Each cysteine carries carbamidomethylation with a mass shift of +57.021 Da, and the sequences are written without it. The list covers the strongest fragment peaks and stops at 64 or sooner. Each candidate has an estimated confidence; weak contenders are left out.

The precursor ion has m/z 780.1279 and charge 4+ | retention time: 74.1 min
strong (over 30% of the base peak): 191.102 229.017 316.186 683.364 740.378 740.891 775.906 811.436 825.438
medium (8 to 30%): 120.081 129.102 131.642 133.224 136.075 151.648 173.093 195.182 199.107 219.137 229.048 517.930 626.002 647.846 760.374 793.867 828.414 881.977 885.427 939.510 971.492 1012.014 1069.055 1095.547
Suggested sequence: KPRPTRAEGSDVANAVLDGADCIM[+15.9949]LSGETA [good]
Modified residues: oxidation on M24; Chemical formula: C127H213N39O48S2; Matched intensity: 48%; Cleavages seen: 9 of 29; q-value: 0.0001; Source protein: Pyruvate kinase PKM (PKM, P14618); Location: 337-366; Organism: Homo sapiens; Neutral mass: 3116.482 Da; Order not shown by the fragments: K1-V12, G19-L25, S26-E28, T29-A30
Peaks accounted for:
mz,ion
173.093,y2-H2O
191.102,y2
199.107,int PT
647.846,b12 2+
683.364,b13 2+
740.378,b14 2+
775.906,b15 2+
825.438,b16 2+
881.977,b17 2+
885.427,b25 3+
939.510,b18 2+

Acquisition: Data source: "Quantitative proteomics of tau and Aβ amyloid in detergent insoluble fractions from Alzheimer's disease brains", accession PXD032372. Taxonomy: Homo sapiens. Conditions of this sample: material: frontal cortex; clinical group: Alzheimer's disease. Protein digestion was performed with Lys-N. The spectra come from Orbitrap Eclipse, and fragmentation was by HCD.